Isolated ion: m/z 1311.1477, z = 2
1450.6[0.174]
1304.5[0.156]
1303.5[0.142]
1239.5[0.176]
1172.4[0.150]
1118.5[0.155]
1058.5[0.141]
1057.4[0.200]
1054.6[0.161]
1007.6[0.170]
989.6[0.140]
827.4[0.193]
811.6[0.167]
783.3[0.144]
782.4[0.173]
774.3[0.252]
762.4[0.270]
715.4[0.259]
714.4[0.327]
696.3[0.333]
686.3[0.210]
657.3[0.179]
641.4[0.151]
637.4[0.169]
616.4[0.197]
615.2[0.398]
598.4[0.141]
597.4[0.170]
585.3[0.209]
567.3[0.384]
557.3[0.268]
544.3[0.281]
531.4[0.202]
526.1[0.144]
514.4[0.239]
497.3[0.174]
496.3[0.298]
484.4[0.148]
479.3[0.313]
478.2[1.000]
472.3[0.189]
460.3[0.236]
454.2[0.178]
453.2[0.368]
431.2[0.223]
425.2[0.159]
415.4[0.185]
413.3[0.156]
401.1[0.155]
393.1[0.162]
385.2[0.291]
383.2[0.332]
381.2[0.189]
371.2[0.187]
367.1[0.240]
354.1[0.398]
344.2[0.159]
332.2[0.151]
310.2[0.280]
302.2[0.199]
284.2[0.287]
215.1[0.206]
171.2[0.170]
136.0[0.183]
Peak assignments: 478.2 (y(4)); 615.2 (y(5)); 567.3 (b(6)-H2O); 696.3 (b(7)-H2O); 714.4 (b(7)); 479.3 (y(4) M+1); 496.3 (b(5)-H2O); 385.2 (b(4)); 284.2 (b(3)); 310.2 (y(2)); 762.4 (y(6)); 557.3 (a(6)); 367.1 (b(4)-H2O); 514.4 (b(5)); 460.3 (y(4)-H2O); 686.3 (a(7)); 585.3 (b(6)); 1057.4 (b(10)); 616.4 (y(5) M+1); 827.4 (b(8)); 381.2 (y(3)); 136.0 (imm(Y)); 171.2 (b(2)); 1054.6 (y(18)++); 1304.5 (y(11)); 1118.5 (y(9)); 1058.5 (b(10) M+1); 989.6 (y(8))
Rank 1: GLLTEAELDDIFSVENLM[Oxidation]HPAYK
Confidence in the match: 90%
Could also be: GLLTEAELDDIFSVQNLM[Oxidation]HPAYK picked at isotope +1 (5%)
Different peptides fit this precursor.
Modified residues: oxidation on M18 | Chemical formula: C117H181N27O39S | Theoretical neutral mass: 2620.2731 Da | Precursor mass error: +3.0 ppm | Share of listed intensity explained: 52% | Cleavages seen: 16 of 22 | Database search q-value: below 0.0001 | Observed mass: 2620.281 Da

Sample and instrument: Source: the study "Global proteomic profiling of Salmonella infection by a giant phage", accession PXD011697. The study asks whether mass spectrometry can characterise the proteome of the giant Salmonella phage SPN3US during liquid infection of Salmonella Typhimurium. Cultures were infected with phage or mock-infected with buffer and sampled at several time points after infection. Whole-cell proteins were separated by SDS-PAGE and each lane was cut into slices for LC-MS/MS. The sample was digested using trypsin. Instrument = Orbitrap Fusion Lumos. Expect fragment mass errors of up to 0.5 m/z.